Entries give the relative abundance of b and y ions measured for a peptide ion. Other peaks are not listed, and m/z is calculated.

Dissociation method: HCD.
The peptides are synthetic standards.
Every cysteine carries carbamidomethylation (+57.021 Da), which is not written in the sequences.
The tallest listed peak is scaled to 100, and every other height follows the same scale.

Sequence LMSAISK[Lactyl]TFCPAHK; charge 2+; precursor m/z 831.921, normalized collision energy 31
147.113,100 (y1)
245.132,49 (b2)
284.172,63 (y2)
332.164,38 (b3)
355.209,4 (y3)
452.262,75 (y4)
516.285,18 (b5)
530.766,8 (y8^2+)
603.317,7 (b6)
630.824,30 (y10^2+)
709.858,16 (y12^2+)
759.361,12 (y6)
803.433,8 (b7)
1051.549,5 (b9)
1308.633,11 (b11)

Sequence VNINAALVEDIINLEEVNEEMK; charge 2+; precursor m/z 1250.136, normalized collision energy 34
147.113,18 (y1)
214.119,100 (b2)
278.153,25 (y2)
327.203,21 (b3)
407.196,12 (y3)
512.283,33 (b5)
536.238,16 (y4)
583.320,50 (b6)
650.281,88 (y5)
696.404,32 (b7)
749.350,40 (y6)
878.392,47 (y7)
1007.435,36 (y8)
1120.519,37 (y9)
1234.562,42 (y10)
1347.646,29 (y11)
1460.730,14 (y12)
1704.800,30 (y14)
1803.868,19 (y15)

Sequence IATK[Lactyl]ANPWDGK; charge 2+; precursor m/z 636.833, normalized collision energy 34
147.113,36 (y1)
185.128,39 (b2)
204.134,35 (y2)
286.176,7 (b3)
319.161,26 (y3)
494.248,6 (y8^2+)
505.241,12 (y4)
602.293,100 (y5)
716.336,36 (y6)
787.373,76 (y7)
987.489,24 (y8)
1088.537,34 (y9)
1159.574,8 (y10)

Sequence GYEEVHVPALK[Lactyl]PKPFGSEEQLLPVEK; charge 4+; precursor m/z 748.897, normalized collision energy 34
147.113,19 (y1)
221.092,10 (b2)
236.642,2 (y4^2+)
276.155,19 (y2)
350.135,4 (b3)
375.224,5 (y3)
472.277,100 (y4)
479.177,7 (b4)
585.361,37 (y5)
698.445,26 (y6)
715.305,27 (b6)
760.909,6 (b13^2+)
814.373,65 (b7)
826.503,12 (y7)
911.480,6 (b16^2+)
949.492,4 (b25^3+)
954.996,4 (b17^2+)
955.546,5 (y8)
982.463,6 (b9)
1019.518,8 (b18^2+)
1084.039,7 (b19^2+)
1095.547,9 (b10)
1148.068,5 (b20^2+)
1295.663,4 (b11)
1520.811,4 (b13)

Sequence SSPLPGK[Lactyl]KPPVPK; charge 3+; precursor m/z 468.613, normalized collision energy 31
147.113,14 (y1)
175.071,30 (b2)
244.166,37 (y2)
269.173,5 (y5^2+)
272.124,1 (b3)
385.208,1 (b4)
433.279,3 (y7^2+)
461.790,1 (y8^2+)
482.261,1 (b5)
510.316,100 (y9^2+)
537.340,13 (y5)
566.858,6 (y10^2+)
615.384,18 (y11^2+)
658.900,3 (y12^2+)
665.434,4 (y6)
865.551,2 (y7)
922.572,4 (y8)
1019.625,14 (y9)

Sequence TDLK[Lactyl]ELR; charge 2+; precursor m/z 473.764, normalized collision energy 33
175.119,44 (y1)
217.082,58 (b2)
288.203,37 (y2)
309.184,6 (y4^2+)
330.166,8 (b3)
365.727,15 (y5^2+)
417.246,53 (y3)
530.282,2 (b4)
617.362,100 (y4)
659.325,1 (b5)
730.446,87 (y5)
845.473,40 (y6)

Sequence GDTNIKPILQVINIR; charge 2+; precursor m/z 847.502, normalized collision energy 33
173.056,2 (b2)
175.119,5 (y1)
274.103,4 (b3)
288.203,3 (y2)
388.146,12 (b4)
402.246,2 (y3)
501.230,8 (b5)
515.330,2 (y4)
533.343,2 (y9^2+)
597.390,6 (y10^2+)
614.398,2 (y5)
726.378,1 (b7)
742.457,4 (y6)
761.477,2 (y13^2+)
855.541,6 (y7)
968.625,3 (y8)
1065.678,100 (y9)
1193.773,25 (y10)
1306.857,3 (y11)
1420.900,1 (y12)

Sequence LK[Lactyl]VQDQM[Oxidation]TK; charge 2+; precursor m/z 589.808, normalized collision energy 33
147.113,7 (y1)
248.160,6 (y2)
314.207,79 (b2)
395.196,10 (y3)
413.276,15 (b3)
523.254,12 (y4)
533.266,8 (y8^2+)
638.281,22 (y5)
656.361,1 (b5)
766.340,42 (y6)
865.408,100 (y7)
1065.525,10 (y8)

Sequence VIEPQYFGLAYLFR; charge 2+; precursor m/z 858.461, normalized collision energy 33
175.119,19 (y1)
213.160,40 (b2)
322.187,10 (y2)
342.202,6 (b3)
435.271,9 (y3)
567.314,2 (b5)
598.335,16 (y4)
669.372,27 (y5)
687.864,13 (y11^2+)
782.456,13 (y6)
839.477,85 (y7)
986.546,90 (y8)
1149.609,100 (y9)
1277.668,24 (y10)
1374.720,99 (y11)
1503.763,17 (y12)

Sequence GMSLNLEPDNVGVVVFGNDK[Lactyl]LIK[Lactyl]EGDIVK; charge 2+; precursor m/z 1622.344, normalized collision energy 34
189.069,11 (b2)
246.181,15 (y2)
276.101,16 (b3)
503.228,10 (b5)
531.314,43 (y5)
616.312,24 (b6)
660.356,40 (y6)
745.355,11 (b7)
860.462,100 (y14^2+)
860.472,100 (y7)
973.556,43 (y8)
1086.641,30 (y9)
1286.757,26 (y10)
1401.784,13 (y11)
1572.848,38 (y13)
1719.916,41 (y14)
1818.985,23 (y15)

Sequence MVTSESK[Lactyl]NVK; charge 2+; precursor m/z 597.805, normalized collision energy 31
147.113,7 (y1)
231.116,50 (b2)
246.181,3 (y2)
332.164,12 (b3)
360.224,11 (y3)
388.711,1 (y6^2+)
418.197,1 (b7^2+)
419.196,1 (b4)
432.227,3 (y7^2+)
475.218,1 (b8^2+)
482.751,5 (y8^2+)
532.285,1 (y9^2+)
548.238,1 (b5)
560.340,5 (y4)
635.271,1 (b6)
647.372,25 (y5)
776.415,20 (y6)
835.387,1 (b7)
863.447,33 (y7)
949.430,1 (b8)
964.495,100 (y8)
1048.498,1 (b9)
1063.563,10 (y9)